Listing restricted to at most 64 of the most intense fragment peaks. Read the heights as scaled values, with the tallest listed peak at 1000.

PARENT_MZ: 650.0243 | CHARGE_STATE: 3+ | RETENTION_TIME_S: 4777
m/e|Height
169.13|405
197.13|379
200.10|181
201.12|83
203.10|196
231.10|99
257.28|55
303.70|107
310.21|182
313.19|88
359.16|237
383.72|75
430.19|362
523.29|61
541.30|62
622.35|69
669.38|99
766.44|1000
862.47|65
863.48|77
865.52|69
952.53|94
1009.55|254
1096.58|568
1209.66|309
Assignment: TEQAIPVISGSVPPHFLR
Assignment confidence: 99%
Molecular formula: C89H142N24O25
Monoisotopic mass: 1947.0578 Da
Explained intensity: 87%
Backbone bonds with an ion: 9 of 17
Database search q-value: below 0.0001
Source protein: Glutamyl aminopeptidase (pepA, A0AAX1K2Q9)
Position in protein: 107-124
Species: Streptococcus mutans
Peak annotations: internal PV-CO at 169.13 | internal PV at 197.13 | internal QA at 200.10 | internal IS at 201.12 | a2+ at 203.10 | b2+ at 231.10 | internal QAI at 313.19 | b3+ at 359.16 | y6++ at 383.72 | b4+ at 430.19 | internal PVISGS at 541.30 | y5+ at 669.38 | y6+ at 766.44 | y8+ at 952.53 | y9+ at 1009.55 | y10+ at 1096.58 | y11+ at 1209.66

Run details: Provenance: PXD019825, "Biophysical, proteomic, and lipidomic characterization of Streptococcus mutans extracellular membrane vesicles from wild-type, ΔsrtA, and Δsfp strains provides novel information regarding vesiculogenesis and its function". The sample was prepared from Streptococcus mutans serotype C. The sample: material: cytoplasmic membrane; medium: Terleckyj defined medium; genotype: sfp deletion. Proteolytic enzyme: trypsin. Instrument = Q Exactive HF.